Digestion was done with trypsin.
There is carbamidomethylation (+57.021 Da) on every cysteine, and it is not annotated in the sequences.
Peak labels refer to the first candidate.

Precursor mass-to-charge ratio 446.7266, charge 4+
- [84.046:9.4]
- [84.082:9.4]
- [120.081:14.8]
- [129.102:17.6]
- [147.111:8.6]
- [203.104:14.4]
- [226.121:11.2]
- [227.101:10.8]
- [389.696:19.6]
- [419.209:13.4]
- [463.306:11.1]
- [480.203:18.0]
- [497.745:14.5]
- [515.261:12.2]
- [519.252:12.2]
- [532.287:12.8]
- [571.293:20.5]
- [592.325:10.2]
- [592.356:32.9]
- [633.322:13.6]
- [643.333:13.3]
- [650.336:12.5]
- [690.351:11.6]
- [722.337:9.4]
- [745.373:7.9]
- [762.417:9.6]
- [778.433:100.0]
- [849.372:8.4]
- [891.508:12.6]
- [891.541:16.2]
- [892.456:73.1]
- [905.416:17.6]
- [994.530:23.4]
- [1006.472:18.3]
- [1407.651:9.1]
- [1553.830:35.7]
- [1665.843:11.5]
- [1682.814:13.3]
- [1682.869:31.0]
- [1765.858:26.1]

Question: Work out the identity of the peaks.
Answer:
mz,ion
147.111,y1
778.433,y6
994.530,y8
497.745,y8++
571.293,y9++
1553.830,y12
1682.814,y13
515.261,b4
643.333,b5
1006.472,b8
129.102,y1-H2O
690.351,y11-H2O++
1665.843,y13-NH3
1407.651,b11-NH3
203.104,a2
892.456,precursor++
419.209,internal DFR
84.046,E-H2O immonium
84.082,K-NH3 immonium
120.081,F immonium

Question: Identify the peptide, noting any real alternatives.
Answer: TERQQFTDFRDVNK, probability 0.99

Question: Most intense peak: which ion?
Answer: m/z 778.433 is y6: the last 6 residues (FRDVNK), charge 1+.

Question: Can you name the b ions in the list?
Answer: b4, b5 and b8.

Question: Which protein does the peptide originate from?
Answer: reticulocalbin 3 L homeolog isoform X1 (rcn3.L, A0A8J0T8K1), residues 242 to 255.